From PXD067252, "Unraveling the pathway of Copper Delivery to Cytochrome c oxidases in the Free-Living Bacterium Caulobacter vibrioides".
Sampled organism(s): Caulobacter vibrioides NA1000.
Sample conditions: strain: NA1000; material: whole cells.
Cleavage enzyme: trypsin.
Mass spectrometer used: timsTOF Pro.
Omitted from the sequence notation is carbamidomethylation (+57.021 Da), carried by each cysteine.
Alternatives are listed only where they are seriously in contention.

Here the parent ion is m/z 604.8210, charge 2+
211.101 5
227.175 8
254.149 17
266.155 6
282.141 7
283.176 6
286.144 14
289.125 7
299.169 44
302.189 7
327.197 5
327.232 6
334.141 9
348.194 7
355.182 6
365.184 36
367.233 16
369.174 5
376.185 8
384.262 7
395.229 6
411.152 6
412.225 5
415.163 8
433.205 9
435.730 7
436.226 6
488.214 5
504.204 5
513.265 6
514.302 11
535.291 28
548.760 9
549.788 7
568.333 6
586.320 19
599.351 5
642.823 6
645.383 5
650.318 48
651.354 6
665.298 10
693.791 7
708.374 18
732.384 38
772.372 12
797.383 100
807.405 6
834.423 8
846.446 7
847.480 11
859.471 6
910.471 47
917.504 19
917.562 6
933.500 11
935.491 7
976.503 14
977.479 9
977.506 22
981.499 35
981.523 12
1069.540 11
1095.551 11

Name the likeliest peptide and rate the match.
#1 LNALFDAVM[+15.9949]AK | confident

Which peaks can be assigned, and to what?
| m/z | ion |
|---|---|
| 282.141 | b3-17 |
| 299.169 | b3 |
| 334.141 | internal-FDA |
| 365.184 | y3 |
| 376.185 | internal-LFD |
| 395.229 | b4-17 |
| 433.205 | internal-FDAV |
| 535.291 | y5 |
| 586.320 | y6-64 |
| 650.318 | y6 |
| 797.383 | y7 |
| 910.471 | y8 |
| 917.504 | y9-64 |
| 981.499 | y9 |
| 1095.551 | y10 |

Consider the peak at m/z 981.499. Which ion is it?
The ion y9 gives the peak at m/z 981.499; it corresponds to the last 9 residues (ALFDAVMAK), charge 1+.

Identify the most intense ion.
Ion y7 is the peak at m/z 797.383: the last 7 residues (FDAVMAK), charge 1+.

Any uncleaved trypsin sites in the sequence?
None.